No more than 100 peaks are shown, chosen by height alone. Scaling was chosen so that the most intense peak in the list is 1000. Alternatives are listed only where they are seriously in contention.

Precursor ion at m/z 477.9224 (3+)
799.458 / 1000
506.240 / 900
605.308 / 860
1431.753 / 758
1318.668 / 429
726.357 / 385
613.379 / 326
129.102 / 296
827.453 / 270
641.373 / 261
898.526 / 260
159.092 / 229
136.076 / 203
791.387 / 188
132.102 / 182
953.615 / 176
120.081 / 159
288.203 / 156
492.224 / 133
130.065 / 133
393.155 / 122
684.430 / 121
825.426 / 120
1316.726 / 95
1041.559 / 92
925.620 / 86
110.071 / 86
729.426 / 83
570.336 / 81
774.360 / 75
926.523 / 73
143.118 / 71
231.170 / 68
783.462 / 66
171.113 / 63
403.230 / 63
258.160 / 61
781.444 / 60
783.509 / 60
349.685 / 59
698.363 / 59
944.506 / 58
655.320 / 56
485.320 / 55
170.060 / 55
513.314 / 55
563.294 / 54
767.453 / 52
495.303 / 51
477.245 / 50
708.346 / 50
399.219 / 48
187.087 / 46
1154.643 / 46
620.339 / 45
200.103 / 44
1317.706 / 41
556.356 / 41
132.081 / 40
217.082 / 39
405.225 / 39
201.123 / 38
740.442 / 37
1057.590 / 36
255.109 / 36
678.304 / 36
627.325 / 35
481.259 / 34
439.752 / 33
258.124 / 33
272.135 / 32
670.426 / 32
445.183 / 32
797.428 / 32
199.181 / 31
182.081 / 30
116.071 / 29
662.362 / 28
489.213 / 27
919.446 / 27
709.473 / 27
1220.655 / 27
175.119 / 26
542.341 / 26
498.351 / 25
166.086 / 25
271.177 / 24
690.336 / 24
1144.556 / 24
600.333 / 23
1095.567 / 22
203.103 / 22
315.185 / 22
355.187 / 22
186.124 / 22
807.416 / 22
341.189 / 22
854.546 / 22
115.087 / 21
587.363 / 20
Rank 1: DRKLGAWVCDRL
Est. probability: 99%
Other possibilities: none
Chemical formula: C62H102N20O17S; Precursor error: +0.1 ppm; Matched intensity: 56%; Bonds covered: 10 of 11; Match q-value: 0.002; Organism: Homo sapiens; Neutral mass: 1430.745 Da
Fragment assignments: 799.458 [a7]; 506.240 [y4]; 605.308 [y5]; 1431.753 [parent]; 613.379 [a6]; 827.453 [b7]; 641.373 [b6]; 898.526 [a8]; 159.092 [W immonium]; 791.387 [y6]; 132.102 [y1]; 288.203 [y2]; 1316.726 [y11]; 570.336 [b5]; 774.360 [y6-NH3]; 926.523 [b8]; 403.230 [y3]; 485.320 [a4]; 513.314 [b4]; 495.303 [b4-H2O]; 405.225 [b7-H2O++]; 255.109 [b2-NH3]; 272.135 [b2]; 489.213 [y4-NH3]; 919.446 [y8]; 542.341 [a5]; 271.177 [y2-NH3]; 1144.556 [b10]

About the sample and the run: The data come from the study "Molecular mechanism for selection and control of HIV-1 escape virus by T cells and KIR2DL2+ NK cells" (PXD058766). The study's record names Homo sapiens and Human immunodeficiency virus 1. Data were acquired on peptides that had not been treated with a protease. Instrument: Q Exactive HF.